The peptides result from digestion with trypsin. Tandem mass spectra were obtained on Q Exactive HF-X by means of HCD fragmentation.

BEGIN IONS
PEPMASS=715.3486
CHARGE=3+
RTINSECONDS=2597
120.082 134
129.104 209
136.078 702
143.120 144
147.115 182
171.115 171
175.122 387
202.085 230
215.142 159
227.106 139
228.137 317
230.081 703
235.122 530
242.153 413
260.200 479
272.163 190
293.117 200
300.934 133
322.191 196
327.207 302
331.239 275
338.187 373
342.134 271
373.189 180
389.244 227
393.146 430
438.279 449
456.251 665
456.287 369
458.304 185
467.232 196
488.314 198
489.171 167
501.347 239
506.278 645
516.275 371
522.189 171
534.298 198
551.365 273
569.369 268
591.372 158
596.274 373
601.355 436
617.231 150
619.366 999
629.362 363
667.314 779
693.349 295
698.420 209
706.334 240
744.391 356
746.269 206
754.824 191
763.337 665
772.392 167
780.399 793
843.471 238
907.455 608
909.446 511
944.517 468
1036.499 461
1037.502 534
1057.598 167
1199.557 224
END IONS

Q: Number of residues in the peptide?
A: Its length is 18 residues.

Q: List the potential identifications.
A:
#1 PHTVAIPEDM(ox)QELAEEYR 98%

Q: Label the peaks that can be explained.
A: 136.078 is Y immonium, 175.122 is y1, 235.122 is b2, 272.163 is internal-TVA, 338.187 is y2, 342.134 is internal-PED, 467.232 is y3, 489.171 is internal-PEDM(ox), 506.278 is b5, 591.372 is a6, 596.274 is y4, 601.355 is b6-H2O, 617.231 is internal-PEDM(ox)Q, 619.366 is b6, 667.314 is y5, 754.824 is y12-NH3++, 763.337 is y12++, 780.399 is y6, 909.446 is y7, 1037.502 is y8

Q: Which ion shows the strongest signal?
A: m/z 619.366: b6, the first 6 residues (PHTVAI), charge 1+.